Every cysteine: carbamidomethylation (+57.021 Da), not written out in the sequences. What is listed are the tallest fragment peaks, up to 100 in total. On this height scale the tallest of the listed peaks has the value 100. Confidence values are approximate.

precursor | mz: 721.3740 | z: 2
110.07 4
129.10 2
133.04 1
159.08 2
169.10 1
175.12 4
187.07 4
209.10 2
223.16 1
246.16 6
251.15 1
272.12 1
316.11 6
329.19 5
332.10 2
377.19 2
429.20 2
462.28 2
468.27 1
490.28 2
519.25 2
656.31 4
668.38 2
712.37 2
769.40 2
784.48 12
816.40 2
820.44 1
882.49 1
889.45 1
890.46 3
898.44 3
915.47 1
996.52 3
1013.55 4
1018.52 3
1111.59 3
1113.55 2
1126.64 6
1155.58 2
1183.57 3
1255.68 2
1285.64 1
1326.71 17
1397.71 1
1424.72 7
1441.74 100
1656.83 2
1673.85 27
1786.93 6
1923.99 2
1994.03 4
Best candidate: DAEINDVTVRPGR - secure
PTMs: none
Formula: C59H100N20O22
Error: +0.9 ppm
Matched intensity: 63%
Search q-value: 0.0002
From protein: Oxidoreductase (SRIMR7_11770, A0ABY3YYB3)
Position in protein: 217-229
Organism: Streptomyces rimosus
Observed mass: 1440.733 Da
Identified fragments: 159.08 -> a2, 175.12 -> y1, 187.07 -> b2, 316.11 -> b3, 329.19 -> y3, 429.20 -> b4, 468.27 -> y4-NH3, 668.38 -> y6-NH3, 712.37 -> p-H2O++, 784.48 -> y7, 882.49 -> y8-NH3, 996.52 -> y9-NH3, 1013.55 -> y9, 1113.55 -> b10, 1126.64 -> y10, 1255.68 -> y11, 1326.71 -> y12, 1441.74 -> p

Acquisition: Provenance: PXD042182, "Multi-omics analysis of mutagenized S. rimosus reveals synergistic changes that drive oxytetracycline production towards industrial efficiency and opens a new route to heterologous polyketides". Derived from Streptomyces rimosus subsp. rimosus. Recorded for this sample: material: cells. The proteins had been digested by trypsin. Recorded on Q Exactive HF. Fragments with a clear isotope pattern were recalculated as singly charged ions.